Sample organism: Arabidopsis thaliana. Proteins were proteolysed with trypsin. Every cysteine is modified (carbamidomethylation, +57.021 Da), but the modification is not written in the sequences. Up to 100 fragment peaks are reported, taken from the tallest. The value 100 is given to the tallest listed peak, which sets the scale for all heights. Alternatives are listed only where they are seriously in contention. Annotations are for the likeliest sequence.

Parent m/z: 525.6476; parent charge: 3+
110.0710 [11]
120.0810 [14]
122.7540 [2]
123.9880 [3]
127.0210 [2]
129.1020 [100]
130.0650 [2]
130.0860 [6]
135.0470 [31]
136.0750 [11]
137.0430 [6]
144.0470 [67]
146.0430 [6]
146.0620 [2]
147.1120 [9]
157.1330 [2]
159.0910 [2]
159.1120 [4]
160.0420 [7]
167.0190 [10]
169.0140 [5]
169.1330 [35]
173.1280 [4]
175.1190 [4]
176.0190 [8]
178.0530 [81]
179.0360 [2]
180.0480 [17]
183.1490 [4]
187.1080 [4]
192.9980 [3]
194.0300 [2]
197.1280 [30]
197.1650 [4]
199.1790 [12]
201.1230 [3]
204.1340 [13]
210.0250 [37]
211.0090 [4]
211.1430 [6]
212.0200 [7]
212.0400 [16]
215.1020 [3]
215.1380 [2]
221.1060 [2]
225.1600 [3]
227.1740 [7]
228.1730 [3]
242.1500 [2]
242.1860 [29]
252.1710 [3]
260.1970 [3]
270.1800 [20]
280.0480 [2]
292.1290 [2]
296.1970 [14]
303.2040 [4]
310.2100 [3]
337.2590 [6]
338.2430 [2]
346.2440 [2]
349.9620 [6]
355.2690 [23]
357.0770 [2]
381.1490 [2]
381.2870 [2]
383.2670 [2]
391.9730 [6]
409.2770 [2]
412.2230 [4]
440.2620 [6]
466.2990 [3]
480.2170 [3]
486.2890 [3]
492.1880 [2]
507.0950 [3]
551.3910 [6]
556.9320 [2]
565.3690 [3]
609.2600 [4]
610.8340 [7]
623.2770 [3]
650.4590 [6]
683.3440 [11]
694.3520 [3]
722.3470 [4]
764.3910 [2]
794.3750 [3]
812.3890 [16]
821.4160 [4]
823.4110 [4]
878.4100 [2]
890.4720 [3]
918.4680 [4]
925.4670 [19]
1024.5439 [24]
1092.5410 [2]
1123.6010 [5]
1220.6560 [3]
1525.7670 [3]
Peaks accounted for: immonium H (110.0710); y1-H2O (129.1020); y1-NH3 (130.0860); y1 (147.1120); b3-H2O 2+ (169.1330); y2-NH3 (187.1080); y2 (204.1340); b2-NH3 (225.1600); b2 (242.1860); internal PVV (296.1970); y3 (303.2040); internal IPV (310.2100); b3-H2O (337.2590); b3-NH3 (338.2430); b3 (355.2690); internal NEH (381.1490); internal IPVV (409.2770); y4 (440.2620); internal NEHV (480.2170); b5 (551.3910); y11 2+ (610.8340); b6 (650.4590); y6 (683.3440); y7-H2O (794.3750); y7 (812.3890); y8 (925.4670); y9 (1024.5439); y10 (1123.6010); y11 (1220.6560)
Best candidate: LKIPVVLENEHVGK
How sure: 99%
Modified residues: none | Molecular formula: C72H123N19O20 | Monoisotopic mass: 1573.9192 Da | Error: +1.1 ppm | Backbone bonds with an ion: 11 of 13 | Neutral mass: 1573.921 Da